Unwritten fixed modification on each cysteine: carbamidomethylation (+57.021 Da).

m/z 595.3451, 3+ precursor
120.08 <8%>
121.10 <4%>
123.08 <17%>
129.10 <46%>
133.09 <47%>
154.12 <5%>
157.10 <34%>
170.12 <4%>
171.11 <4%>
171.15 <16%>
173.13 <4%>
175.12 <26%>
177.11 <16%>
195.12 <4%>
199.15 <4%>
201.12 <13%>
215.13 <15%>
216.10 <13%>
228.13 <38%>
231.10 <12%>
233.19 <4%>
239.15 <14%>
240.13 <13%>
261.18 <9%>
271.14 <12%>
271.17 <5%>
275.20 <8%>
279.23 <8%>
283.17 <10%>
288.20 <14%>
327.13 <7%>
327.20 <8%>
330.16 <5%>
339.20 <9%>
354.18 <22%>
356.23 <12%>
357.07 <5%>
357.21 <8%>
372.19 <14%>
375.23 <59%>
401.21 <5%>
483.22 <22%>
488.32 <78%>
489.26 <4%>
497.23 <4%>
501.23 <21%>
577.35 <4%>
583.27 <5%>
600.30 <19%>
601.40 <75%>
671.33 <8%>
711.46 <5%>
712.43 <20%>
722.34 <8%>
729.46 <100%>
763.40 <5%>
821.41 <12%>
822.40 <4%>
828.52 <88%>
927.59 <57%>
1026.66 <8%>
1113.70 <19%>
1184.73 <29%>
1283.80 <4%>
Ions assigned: 175.12: y1 +R, 288.20: y2 +I, 375.23: y3 +S, 488.32: y4 +L, 601.40: y5 +L, 729.46: y6 +Q, 828.52: y7 +V, 927.59: y8 +V, 1026.66: y9 +V, 1113.70: y10 +S, 1184.73: y11 +A, 1283.80: y12 +V, 157.10: b1 +[Carbamyl]-L, 271.14: b2 +N, 372.19: b3 +T, 501.23: b4 +E, 600.30: b5 +V, 671.33: b6 +A, 712.43: y6-17, 356.23: y6-18^2, 354.18: b3-18, 483.22: b4-18, 583.27: b5-17, 129.10: a1, 171.11: internal-VA, 173.13: internal-LS-28, 201.12: internal-LS, 216.10: internal-NT, 228.13: internal-VQ, 231.10: internal-TE, 327.20: internal-VVQ, 330.16: internal-TEV, 357.21: internal-VASV
Likeliest peptide: [Carbamyl]-LNTEVASVVVQLLSIR (0.99)
Chemical formula: C78H138N22O25 | Mass error: -3.9 ppm | Share of listed intensity explained: 76% | Precursor neutral mass: 1783.013 Da | Order not shown by the fragments: none

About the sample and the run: The sample is from Homo sapiens. Conditions of this sample: run type: fraction series; strain: HEK293; material: cells; dose: 1 mg peptide; fraction: 01. The proteins were cleaved with trypsin. Fragmentation method: HCD.